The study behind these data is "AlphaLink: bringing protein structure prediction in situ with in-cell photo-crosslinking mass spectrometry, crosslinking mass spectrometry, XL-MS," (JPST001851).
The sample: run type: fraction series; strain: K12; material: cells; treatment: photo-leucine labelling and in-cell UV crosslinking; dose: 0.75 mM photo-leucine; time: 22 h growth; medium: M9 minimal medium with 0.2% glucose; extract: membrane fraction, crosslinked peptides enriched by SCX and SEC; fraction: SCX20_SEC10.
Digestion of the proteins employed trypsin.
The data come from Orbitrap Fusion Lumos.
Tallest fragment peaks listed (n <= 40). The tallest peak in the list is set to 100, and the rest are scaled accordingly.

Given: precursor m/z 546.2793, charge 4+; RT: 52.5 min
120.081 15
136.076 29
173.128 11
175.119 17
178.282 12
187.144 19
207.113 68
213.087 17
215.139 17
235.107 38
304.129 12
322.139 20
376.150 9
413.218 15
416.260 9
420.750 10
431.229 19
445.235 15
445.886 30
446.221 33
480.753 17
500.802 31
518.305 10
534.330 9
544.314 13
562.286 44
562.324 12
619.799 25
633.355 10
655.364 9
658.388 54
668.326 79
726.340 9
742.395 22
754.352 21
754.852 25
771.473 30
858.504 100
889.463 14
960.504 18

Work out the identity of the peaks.
175.119 is y1 +R, 518.305 is y4 +QSK, 655.364 is y5 +H, 742.395 is y6 +S, 889.463 is y7 +F, 445.235 is y7^2, 960.504 is y8 +A, 480.753 is y8^2, 562.286 is y9^2 +Y, 619.799 is y10^2 +D, 668.326 is y11^2 +P, 445.886 is y11^3, 754.352 is y13^2 +GD, 215.139 is b2 +IT, 562.324 is b5 +LSF, 544.314 is b5-18, 187.144 is a2, 534.330 is a5, 207.113 is internal SF-28, 213.087 is internal DP, 235.107 is internal SF, 376.150 is internal PDY, 120.081 is immonium F, 136.076 is immonium Y, 446.221 is y11^3+i, 754.852 is y13^2+i

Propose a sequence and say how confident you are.
ITLSFIGDPDYAFSHQSKR
Estimated probability: 99%

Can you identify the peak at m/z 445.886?
At m/z 445.886 the ion is y11^3, which denotes the last 11 residues (PDYAFSHQSKR), charge 3+.